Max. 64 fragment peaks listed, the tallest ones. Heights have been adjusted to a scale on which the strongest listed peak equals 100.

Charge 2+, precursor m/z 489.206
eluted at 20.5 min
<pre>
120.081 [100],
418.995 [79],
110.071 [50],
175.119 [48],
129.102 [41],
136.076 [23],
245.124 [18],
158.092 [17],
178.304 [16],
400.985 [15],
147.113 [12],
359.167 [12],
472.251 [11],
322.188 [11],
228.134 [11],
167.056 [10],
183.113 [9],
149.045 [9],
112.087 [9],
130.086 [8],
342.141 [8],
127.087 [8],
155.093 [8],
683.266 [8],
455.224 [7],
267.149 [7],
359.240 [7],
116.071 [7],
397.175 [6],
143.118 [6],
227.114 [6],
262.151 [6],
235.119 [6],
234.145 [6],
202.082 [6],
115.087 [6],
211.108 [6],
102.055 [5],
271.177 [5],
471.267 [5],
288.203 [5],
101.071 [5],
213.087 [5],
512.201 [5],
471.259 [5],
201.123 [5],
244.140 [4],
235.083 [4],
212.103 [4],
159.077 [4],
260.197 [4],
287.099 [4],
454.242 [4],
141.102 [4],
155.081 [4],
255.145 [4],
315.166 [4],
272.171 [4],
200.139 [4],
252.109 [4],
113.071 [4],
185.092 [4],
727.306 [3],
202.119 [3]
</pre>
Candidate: FFGNDM[+31.9898]SK
Probability correct: 0.75
Neutral mass: 976.397 Da
Identified fragments: y1 (147.113), y2 (234.145), y3 (397.175), y4 (512.201), y6 (683.266), y6^2 (342.141), y1-H2O (129.102), y1-NH3 (130.086), a2 (267.149), GND internal (287.099), immonium F (120.081)

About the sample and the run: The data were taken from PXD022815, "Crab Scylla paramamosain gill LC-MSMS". Sample from Scylla paramamosain. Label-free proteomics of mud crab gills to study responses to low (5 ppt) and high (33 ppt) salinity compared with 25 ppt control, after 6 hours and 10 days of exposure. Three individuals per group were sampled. Enzymatic digestion was performed using trypsin. Instrument: Orbitrap Fusion Lumos; fragmentation: HCD.